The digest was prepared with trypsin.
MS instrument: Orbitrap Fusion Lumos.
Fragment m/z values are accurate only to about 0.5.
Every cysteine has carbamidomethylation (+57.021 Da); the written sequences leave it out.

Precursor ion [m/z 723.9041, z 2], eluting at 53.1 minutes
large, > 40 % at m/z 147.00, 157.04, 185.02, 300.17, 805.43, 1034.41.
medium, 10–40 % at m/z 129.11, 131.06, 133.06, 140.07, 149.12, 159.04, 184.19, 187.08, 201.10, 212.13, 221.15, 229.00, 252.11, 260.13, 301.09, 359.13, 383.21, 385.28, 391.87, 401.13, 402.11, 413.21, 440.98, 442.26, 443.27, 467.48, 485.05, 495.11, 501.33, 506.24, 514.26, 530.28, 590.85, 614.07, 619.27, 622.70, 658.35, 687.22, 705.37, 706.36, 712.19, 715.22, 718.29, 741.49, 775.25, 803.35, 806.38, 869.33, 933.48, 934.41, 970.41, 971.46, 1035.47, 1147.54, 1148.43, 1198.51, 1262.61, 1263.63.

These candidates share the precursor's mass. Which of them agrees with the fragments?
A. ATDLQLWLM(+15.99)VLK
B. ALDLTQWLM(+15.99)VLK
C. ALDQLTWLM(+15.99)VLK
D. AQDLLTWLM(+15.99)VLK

Answer: B
Compare the matched b and y ions: 7 for A, 15 for B, 10 for C and 6 for D.

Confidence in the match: 99%
Interpreted peaks: 147.00 = y1; 260.13 = y2; 359.13 = y3; 506.24 = y4; 619.27 = y5; 805.43 = y6; 933.48 = y7; 467.48 = y7^2; 1034.41 = y8; 1147.54 = y9; 1262.61 = y10; 185.02 = b2; 300.17 = b3; 413.21 = b4; 514.26 = b5; 129.11 = y1-H2O; 157.04 = a2; 385.28 = a4; 159.04 = immonium W; 806.38 = y6 M+1; 1035.47 = y8 M+1; 1263.63 = y10 M+1